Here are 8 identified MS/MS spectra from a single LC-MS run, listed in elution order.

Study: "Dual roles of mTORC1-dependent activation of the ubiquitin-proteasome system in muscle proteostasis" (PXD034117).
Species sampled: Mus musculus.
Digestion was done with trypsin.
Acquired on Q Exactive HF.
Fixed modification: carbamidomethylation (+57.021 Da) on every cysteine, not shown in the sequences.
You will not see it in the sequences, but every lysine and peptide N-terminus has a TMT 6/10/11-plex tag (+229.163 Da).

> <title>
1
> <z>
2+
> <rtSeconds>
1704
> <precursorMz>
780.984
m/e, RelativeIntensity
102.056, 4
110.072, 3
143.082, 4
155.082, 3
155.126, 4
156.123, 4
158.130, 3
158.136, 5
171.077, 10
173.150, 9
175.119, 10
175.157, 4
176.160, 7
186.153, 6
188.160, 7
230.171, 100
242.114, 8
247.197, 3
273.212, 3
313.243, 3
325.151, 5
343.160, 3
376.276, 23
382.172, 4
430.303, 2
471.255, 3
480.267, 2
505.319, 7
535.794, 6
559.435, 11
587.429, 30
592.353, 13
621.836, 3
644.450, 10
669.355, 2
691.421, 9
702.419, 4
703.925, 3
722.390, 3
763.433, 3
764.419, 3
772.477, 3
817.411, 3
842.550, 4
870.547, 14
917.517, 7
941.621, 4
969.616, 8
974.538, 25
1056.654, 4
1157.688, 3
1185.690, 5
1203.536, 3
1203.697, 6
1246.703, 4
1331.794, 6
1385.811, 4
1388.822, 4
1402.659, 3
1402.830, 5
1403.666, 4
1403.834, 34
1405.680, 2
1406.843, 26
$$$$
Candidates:
- KGPEVSEK: 99%
Measured neutral mass: 1559.953 Da
Assigned peaks: 102.056: immonium E, 230.171: cleaved tag, 376.276: y_1, 505.319: y_2, 559.435: a_1, 587.429: b_1, 592.353: y_3, 644.450: b_2, 691.421: y_4, 772.477: prec-NH3(2+), 842.550: a_4, 870.547: b_4, 917.517: y_6, 941.621: a_5, 969.616: b_5, 974.538: y_7, 1056.654: b_6, 1157.688: a_7, 1185.690: b_7

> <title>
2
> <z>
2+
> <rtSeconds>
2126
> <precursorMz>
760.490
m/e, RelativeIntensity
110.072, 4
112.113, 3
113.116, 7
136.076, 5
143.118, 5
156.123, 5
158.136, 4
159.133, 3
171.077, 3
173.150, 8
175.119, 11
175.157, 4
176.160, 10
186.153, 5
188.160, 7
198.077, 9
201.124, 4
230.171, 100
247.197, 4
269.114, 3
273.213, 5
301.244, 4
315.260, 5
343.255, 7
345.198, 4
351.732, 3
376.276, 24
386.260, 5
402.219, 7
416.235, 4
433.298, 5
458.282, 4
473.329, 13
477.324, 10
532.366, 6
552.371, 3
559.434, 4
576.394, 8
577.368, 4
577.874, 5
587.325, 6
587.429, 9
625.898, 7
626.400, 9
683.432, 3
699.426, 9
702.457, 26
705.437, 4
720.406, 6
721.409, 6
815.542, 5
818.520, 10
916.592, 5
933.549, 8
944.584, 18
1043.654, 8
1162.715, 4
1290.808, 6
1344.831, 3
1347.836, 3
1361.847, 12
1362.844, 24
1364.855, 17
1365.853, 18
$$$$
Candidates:
- KDIEVTK: 99%
Measured neutral mass: 1518.965 Da
Assigned peaks: 230.171: cleaved tag, 376.276: y_1, 477.324: y_2, 559.434: a_1, 576.394: y_3, 587.429: b_1, 702.457: b_2, 705.437: y_4, 815.542: b_3, 818.520: y_5, 916.592: a_4, 933.549: y_6, 944.584: b_4, 1043.654: b_5

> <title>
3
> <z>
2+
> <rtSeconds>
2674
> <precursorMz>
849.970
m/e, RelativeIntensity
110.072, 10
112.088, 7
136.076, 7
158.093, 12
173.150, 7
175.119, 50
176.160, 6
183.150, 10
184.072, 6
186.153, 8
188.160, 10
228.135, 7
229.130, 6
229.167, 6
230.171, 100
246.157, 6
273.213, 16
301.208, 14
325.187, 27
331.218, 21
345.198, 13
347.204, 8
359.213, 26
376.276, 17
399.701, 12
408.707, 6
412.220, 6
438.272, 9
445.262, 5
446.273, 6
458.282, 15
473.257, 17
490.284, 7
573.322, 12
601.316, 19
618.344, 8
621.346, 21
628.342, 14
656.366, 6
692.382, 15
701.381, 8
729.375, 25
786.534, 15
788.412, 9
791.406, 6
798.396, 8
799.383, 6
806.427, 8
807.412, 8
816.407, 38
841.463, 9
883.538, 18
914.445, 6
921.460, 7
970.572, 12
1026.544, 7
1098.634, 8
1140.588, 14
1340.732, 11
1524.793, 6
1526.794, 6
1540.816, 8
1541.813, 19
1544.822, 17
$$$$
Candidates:
- ENQQSPINIVTAR: 99%
Measured neutral mass: 1697.925 Da
Assigned peaks: 112.088: immonium R-NH3, 158.093: y_1-NH3, 175.119: y_1, 228.135: IN internal, 229.130: y_2-NH3, 230.171: cleaved tag, 246.157: y_2, 325.187: PIN internal, 331.218: a_1, 347.204: y_3, 359.213: b_1, 412.220: SPIN internal, 438.272: PINI internal, 445.262: a_2, 446.273: y_4, 473.257: b_2, 573.322: a_3, 601.316: b_3, 701.381: a_4, 729.375: b_4, 788.412: a_5, 798.396: b_5-H2O, 799.383: b_5-NH3, 816.407: b_5, 841.463: prec-NH3(2+), 883.538: y_8, 970.572: y_9, 1026.544: b_7, 1098.634: y_10, 1140.588: b_8, 1340.732: y_12

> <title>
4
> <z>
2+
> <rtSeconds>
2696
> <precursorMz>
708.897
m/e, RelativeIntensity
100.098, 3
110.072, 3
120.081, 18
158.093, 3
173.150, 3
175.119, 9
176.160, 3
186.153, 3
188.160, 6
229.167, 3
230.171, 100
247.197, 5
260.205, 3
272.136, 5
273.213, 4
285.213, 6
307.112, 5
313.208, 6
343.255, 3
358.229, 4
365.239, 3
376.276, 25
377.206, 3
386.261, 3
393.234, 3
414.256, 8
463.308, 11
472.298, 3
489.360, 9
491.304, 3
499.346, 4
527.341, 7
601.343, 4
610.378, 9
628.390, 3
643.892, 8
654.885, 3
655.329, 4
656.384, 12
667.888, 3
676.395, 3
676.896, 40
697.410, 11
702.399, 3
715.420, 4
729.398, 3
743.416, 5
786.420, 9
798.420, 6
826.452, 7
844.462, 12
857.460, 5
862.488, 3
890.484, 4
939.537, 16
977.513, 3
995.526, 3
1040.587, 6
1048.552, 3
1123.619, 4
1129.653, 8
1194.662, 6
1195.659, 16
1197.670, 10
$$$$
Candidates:
- M(ox)TLESFSK: 99%
Measured neutral mass: 1415.779 Da
Assigned peaks: 120.081: immonium F, 230.171: cleaved tag, 376.276: y_1, 377.206: b_1, 414.256: b_2-CH4SO, 463.308: y_2, 527.341: b_3-CH4SO, 610.378: y_3, 656.384: b_4-CH4SO, 676.896: prec-CH4SO(2+), 697.410: y_4, 743.416: b_5-CH4SO, 826.452: y_5, 890.484: b_6-CH4SO, 939.537: y_6, 977.513: b_7-CH4SO, 1040.587: y_7
Probably co-isolated: LEEAGGATSAQIEM(ox)NK [z=3] - 472.298: b_2, 601.343: b_3, 729.398: b_5, 786.420: b_6, 857.460: b_7

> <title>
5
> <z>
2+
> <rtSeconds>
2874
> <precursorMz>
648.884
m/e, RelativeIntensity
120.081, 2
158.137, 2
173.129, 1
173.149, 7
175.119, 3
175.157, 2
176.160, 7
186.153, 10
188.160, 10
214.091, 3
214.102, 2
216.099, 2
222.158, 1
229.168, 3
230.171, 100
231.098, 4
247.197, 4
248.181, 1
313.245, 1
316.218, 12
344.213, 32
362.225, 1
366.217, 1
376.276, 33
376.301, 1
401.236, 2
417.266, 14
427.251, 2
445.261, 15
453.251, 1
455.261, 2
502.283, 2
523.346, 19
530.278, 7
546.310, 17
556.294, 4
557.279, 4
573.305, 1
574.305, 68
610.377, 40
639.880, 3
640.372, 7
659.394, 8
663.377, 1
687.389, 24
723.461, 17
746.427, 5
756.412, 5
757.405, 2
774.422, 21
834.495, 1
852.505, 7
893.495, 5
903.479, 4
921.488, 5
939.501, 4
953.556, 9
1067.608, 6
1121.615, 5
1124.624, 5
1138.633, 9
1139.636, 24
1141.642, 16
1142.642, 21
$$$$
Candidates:
- NTEISFK: 99%
Measured neutral mass: 1295.753 Da
Assigned peaks: 120.081: immonium F, 230.171: cleaved tag, 231.098: TE internal, 316.218: a_1, 344.213: b_1, 376.276: y_1, 417.266: a_2, 427.251: b_2-H2O, 445.261: b_2, 523.346: y_2, 546.310: a_3, 556.294: b_3-H2O, 557.279: b_3-NH3, 574.305: b_3, 610.377: y_3, 639.880: prec-H2O(2+), 640.372: prec-NH3(2+), 659.394: a_4, 687.389: b_4, 723.461: y_4, 746.427: a_5, 756.412: b_5-H2O, 774.422: b_5, 834.495: y_5-H2O, 852.505: y_5, 893.495: a_6, 903.479: b_6-H2O, 921.488: b_6, 953.556: y_6

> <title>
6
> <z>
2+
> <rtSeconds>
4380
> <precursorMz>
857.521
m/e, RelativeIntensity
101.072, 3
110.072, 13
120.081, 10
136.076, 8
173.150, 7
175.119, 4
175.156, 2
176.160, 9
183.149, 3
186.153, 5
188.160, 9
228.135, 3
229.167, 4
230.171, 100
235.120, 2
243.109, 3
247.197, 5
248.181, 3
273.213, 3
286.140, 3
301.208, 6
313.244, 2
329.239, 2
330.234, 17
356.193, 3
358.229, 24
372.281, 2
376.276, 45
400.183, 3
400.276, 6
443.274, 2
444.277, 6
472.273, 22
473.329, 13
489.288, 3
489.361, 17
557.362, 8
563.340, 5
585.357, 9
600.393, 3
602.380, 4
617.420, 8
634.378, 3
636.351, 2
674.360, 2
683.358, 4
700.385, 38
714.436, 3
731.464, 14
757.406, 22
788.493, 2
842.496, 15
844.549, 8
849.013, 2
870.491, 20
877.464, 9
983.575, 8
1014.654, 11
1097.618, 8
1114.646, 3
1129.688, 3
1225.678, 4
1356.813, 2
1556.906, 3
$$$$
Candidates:
- QNLDGLLNQLK: 99%
Measured neutral mass: 1713.027 Da
Assigned peaks: 101.072: immonium Q, 228.135: NL internal, 230.171: cleaved tag, 243.109: NQ internal, 286.140: LDG internal, 330.234: a_1, 356.193: LNQ internal, 358.229: b_1, 376.276: y_1, 400.183: NLDG internal, 444.277: a_2, 472.273: b_2, 489.361: y_2, 557.362: a_3, 585.357: b_3, 600.393: y_3-NH3, 617.420: y_3, 683.358: b_4-NH3, 700.385: b_4, 714.436: y_4-NH3, 731.464: y_4, 757.406: b_5, 842.496: a_6, 844.549: y_5, 849.013: prec-NH3(2+), 870.491: b_6, 983.575: b_7, 1014.654: y_7, 1097.618: b_8, 1129.688: y_8, 1225.678: b_9, 1356.813: y_10

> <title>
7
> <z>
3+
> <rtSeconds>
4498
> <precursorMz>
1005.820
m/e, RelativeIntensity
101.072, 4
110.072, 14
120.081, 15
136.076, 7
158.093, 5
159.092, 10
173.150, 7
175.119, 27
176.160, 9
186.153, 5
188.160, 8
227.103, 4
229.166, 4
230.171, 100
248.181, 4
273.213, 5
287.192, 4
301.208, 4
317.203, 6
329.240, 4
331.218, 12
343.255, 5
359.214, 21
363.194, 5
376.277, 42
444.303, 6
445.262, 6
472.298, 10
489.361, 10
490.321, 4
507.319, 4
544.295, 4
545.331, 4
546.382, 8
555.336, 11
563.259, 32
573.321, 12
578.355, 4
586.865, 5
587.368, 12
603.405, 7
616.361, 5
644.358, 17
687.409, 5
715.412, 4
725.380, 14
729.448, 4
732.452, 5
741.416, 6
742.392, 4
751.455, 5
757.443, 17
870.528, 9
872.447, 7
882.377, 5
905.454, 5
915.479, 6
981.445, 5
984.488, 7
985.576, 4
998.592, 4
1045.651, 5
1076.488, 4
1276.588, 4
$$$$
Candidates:
- ELM(ox)WLNEKEEEEVGFDWSDR: 90%
Measured neutral mass: 3014.438 Da
Assigned peaks: 120.081: immonium F, 158.093: y_1-NH3, 159.092: immonium W, 175.119: y_1, 230.171: cleaved tag, 331.218: a_1, 359.214: b_1, 444.303: a_2, 472.298: b_2, 555.336: b_3-CH4SO, 563.259: y_4, 741.416: b_4-CH4SO, 882.377: y_7, 981.445: y_8, 984.488: prec-CH4SO(3+)

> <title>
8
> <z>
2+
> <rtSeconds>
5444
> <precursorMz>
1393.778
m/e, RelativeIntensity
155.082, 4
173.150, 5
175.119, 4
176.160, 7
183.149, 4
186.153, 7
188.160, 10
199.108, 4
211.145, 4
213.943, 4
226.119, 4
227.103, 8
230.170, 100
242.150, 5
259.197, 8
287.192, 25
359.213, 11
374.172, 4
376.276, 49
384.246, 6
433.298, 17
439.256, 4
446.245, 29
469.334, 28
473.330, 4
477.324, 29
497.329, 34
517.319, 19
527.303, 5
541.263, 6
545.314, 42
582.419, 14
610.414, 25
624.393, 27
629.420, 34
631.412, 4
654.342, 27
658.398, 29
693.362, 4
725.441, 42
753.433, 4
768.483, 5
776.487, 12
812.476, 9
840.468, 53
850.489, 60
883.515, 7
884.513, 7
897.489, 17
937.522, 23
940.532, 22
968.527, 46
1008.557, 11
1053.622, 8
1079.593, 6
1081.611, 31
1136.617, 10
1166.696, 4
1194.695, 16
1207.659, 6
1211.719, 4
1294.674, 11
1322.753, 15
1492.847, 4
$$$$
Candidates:
- GPLLDDGALLQAVSAGAASPEFTK: 99%
Measured neutral mass: 2785.541 Da
Assigned peaks: 183.149: PL-CO internal, 199.108: PE-CO internal, 211.145: PL internal, 227.103: PE internal, 230.170: cleaved tag, 242.150: LQ internal, 259.197: a_1, 287.192: b_1, 374.172: PEF internal, 376.276: y_1, 384.246: b_2, 439.256: PLLD internal, 469.334: a_3, 477.324: y_2, 497.329: b_3, 582.419: a_4, 610.414: b_4, 624.393: y_3, 725.441: b_5, 753.433: y_4, 840.468: b_6, 850.489: y_5, 897.489: b_7, 937.522: y_6, 940.532: a_8, 968.527: b_8, 1008.557: y_7, 1053.622: a_9, 1079.593: y_8, 1081.611: b_9, 1136.617: y_9, 1166.696: a_10, 1194.695: b_10, 1207.659: y_10, 1294.674: y_11, 1322.753: b_11, 1492.847: b_13
Probably co-isolated: ESVLPGAPGSGLESSLAEVFPVGK [z=2] - 433.298: y_2, 446.245: b_2, 545.314: b_3, 629.420: y_4, 658.398: b_4, 776.487: y_5, 812.476: b_6, 883.515: b_7